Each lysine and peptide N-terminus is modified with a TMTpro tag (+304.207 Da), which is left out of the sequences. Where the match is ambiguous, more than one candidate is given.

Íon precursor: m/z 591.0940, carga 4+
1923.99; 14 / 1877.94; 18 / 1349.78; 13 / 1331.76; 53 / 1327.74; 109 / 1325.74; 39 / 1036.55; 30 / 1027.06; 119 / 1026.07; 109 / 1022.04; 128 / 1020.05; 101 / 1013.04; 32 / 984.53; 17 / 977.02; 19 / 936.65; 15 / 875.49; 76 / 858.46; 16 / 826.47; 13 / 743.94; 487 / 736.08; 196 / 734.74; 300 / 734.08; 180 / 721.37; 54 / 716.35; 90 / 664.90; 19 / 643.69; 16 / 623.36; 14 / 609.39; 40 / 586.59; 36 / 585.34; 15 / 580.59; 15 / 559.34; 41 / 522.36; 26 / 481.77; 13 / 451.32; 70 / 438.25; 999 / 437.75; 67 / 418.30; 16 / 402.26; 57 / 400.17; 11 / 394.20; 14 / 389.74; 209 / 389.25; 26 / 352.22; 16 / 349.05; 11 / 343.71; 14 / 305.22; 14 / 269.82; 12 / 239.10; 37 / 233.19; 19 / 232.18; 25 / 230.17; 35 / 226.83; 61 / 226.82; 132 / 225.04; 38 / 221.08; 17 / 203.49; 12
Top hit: LREGN[Deamidated]SAGKETSAK [almost certain, 99%]
Mods: deamidation on N5
Formula: C82[13C]21H176N22[15N]6O33
Calculated mass: 2360.3481 Da
Precursor mass error: -0.5 ppm
Bonds covered: 9 of 13
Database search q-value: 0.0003
Ions assigned:
whole tag: 305.22
b(3)-17^2+: 343.71
b(3)^2+: 352.22
b(1): 418.30
b(5)^2+: 438.25
y(1): 451.32
b(6)^2+: 481.77
y(2): 522.36
parent-18^4+: 586.59
y(3): 609.39
y(7)^2+: 664.90
y(9)^2+: 743.94
b(10)^2+: 826.47
b(5)-17: 858.46
b(5): 875.49

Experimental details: Protease: trypsin. The data come from Orbitrap Fusion Lumos.